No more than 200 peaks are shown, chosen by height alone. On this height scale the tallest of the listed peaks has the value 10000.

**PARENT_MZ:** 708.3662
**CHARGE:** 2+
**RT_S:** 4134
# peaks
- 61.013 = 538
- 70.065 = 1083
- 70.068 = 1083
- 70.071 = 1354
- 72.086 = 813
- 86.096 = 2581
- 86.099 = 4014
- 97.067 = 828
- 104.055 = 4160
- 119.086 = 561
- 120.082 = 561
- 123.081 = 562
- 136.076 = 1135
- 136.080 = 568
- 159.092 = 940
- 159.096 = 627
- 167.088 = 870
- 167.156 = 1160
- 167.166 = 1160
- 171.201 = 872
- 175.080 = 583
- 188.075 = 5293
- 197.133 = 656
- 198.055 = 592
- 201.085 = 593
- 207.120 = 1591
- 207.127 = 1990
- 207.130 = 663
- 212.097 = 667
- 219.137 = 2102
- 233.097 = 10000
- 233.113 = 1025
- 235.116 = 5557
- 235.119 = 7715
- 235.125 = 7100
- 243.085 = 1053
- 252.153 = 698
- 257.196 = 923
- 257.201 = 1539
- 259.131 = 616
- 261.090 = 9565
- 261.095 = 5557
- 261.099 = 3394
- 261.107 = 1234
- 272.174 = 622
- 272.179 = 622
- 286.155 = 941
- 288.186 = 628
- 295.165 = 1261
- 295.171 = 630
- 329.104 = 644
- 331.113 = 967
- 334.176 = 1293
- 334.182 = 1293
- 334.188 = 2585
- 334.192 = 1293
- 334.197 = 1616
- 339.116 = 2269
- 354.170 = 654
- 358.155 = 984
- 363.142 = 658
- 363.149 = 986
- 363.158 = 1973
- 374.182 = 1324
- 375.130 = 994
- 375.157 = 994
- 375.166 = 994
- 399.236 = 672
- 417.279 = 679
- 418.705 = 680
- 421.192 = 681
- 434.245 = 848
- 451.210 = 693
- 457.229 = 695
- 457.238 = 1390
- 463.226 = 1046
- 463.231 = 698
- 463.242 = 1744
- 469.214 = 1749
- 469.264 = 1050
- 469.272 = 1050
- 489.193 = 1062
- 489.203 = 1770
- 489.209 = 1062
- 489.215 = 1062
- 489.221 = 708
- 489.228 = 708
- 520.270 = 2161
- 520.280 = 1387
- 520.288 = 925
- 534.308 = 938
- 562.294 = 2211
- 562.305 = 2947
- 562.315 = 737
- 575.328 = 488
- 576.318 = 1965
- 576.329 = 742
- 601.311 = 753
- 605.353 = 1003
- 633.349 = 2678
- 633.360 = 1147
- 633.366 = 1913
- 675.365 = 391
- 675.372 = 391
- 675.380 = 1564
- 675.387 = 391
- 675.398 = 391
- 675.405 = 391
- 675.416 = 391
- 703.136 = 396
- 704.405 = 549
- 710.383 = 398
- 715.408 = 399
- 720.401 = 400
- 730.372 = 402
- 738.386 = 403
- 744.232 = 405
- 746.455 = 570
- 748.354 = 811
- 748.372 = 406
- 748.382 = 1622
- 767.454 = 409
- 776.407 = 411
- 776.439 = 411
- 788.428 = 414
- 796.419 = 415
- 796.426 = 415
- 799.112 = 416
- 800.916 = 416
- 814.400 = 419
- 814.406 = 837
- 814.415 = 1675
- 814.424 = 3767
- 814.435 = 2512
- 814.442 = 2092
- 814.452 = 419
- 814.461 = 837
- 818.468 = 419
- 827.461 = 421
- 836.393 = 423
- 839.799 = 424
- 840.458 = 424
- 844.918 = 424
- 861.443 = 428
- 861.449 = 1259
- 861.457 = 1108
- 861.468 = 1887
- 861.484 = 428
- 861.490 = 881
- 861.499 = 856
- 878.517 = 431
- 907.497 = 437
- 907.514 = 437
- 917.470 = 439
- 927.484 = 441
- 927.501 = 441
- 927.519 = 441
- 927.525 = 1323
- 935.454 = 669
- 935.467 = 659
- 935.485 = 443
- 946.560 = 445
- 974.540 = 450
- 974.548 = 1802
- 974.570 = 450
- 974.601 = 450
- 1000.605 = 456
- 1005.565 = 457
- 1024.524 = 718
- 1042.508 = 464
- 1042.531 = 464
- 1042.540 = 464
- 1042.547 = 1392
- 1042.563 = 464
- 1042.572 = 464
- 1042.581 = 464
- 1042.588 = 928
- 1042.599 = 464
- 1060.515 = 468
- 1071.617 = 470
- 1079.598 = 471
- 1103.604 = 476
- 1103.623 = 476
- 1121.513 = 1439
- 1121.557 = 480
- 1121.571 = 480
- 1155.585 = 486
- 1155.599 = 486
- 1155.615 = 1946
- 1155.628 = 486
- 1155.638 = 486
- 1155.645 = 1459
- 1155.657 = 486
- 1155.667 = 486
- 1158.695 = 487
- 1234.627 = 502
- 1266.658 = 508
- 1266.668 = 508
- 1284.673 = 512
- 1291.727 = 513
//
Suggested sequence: MEIDIPHVWLY
Confidence: very likely
Modifications: none
Theoretical neutral mass: 1414.6955 Da
Explained intensity: 25%
Cleavages seen: 9 of 10
Protein match: Eukaryotic translation initiation factor 4 gamma 1 (EIF4G1, Q04637)
Protein positions: 1329-1339
Residues the ladder does not order: P6-H7
Fragment matches:
70.07: Imm-P
86.10: Imm-L/I
104.06: Imm-M
136.08: Imm-Y
159.09: Imm-W
233.10: a2
261.09: b2
295.17: y2
334.19: int(PHV)
399.24: int(VWL)
418.71: b7++
463.23: y3-H2O
489.20: b4
520.27: int(PHVW)
562.31: y4-H2O
633.35: int(PHVWL)
814.42: y6
836.39: b7
917.47: b8-H2O
927.53: y7
935.47: b8
1024.52: y8-H2O
1042.55: y8
1121.56: b9
1155.62: y9
1234.63: b10
1266.66: y10-H2O
1284.67: y10

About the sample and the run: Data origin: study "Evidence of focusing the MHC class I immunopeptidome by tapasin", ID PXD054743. The sample was sourced from Homo sapiens. The study asks whether the peptide-editing chaperone tapasin focuses the MHC class I peptide repertoire toward high-affinity ligands. MHC class I peptides were eluted from 721.220 cells engineered to express tapasin and one of three closely related allomorphs: HLA-B*44:02 (tapasin dependent), HLA-B*44:05 (tapasin independent) or HLA-B*44:05 W147A (tapasin dependent). The peptides of each line were fractionated into pools and analysed by mass spectrometry. Sample conditions: strain: LCL 721.220; material: B-lymphoblast cell line; genotype: HLA-B*44:02 with tapasin; extract: MHC class I immunoaffinity purified peptides, acid eluted; fraction: 7. No enzymatic digestion preceded the measurement of these peptides. Instrument = TripleTOF 5600.